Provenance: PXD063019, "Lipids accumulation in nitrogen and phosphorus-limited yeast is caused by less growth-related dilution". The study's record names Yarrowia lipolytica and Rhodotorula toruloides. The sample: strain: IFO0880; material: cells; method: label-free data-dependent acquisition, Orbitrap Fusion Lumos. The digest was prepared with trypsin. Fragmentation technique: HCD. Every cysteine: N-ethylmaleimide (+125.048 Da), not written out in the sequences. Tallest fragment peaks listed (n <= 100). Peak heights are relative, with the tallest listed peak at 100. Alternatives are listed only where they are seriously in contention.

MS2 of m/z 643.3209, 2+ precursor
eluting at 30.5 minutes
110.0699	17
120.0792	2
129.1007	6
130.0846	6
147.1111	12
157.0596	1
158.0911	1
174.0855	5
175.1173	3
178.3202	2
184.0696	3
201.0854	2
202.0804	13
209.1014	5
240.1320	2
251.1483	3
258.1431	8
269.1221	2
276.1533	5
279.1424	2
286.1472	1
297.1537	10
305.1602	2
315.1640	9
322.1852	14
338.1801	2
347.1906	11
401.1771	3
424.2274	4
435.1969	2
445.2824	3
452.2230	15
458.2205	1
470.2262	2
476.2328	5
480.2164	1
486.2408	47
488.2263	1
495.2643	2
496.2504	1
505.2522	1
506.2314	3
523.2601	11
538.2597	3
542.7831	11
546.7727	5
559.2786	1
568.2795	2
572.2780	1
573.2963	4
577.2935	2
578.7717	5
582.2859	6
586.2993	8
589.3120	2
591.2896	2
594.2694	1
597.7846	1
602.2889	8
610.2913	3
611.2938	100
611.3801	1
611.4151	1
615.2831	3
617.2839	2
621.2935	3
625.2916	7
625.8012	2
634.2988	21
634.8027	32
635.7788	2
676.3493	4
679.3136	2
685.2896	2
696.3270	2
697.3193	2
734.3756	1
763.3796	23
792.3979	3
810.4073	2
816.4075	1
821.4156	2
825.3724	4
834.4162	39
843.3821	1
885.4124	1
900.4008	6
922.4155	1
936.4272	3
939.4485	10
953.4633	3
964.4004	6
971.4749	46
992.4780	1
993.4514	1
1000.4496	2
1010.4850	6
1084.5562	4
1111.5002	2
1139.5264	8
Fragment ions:
ion	m/z
y1	147.11
y2	276.15
y3	347.19
y4	476.23
y5	589.31
y6	676.35
y7	763.38
y8	834.42
y9	971.47
y9++	486.24
y10	1084.56
y10++	542.78
y11++	586.30
b2	202.08
b3	315.16
b4	452.22
b5	523.26
b6	610.29
b7	697.32
b8	810.41
b9	939.45
b9++	470.23
b10	1010.49
b11	1139.53
y1-H2O	129.10
y1-NH3	130.08
y2-H2O	258.14
y4-H2O	458.22
y8-H2O	816.41
y9-H2O	953.46
y11-H2O++	577.29
b2-H2O	184.07
b3-H2O	297.15
b4-NH3	435.20
b5-H2O	505.25
b5-NH3	506.23
b7-H2O	679.31
b8-H2O	792.40
b9-NH3	922.42
b10-H2O	992.48
b10-NH3	993.45
a2	174.09
a4	424.23
a5	495.26
precursor-NH3++	634.80
internal EA	201.09
internal HA	209.10
internal IH	251.15
internal IHA	322.19
internal SIH	338.18
immonium H	110.07
Likeliest peptide: NSIHASSLEAEK
Match confidence: 0.99
Other contenders: -
Calculated monoisotopic mass: 1284.6310 Da
Intensity explained: 65%
Bonds covered: 11 of 11
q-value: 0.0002
Precursor neutral mass: 1284.627 Da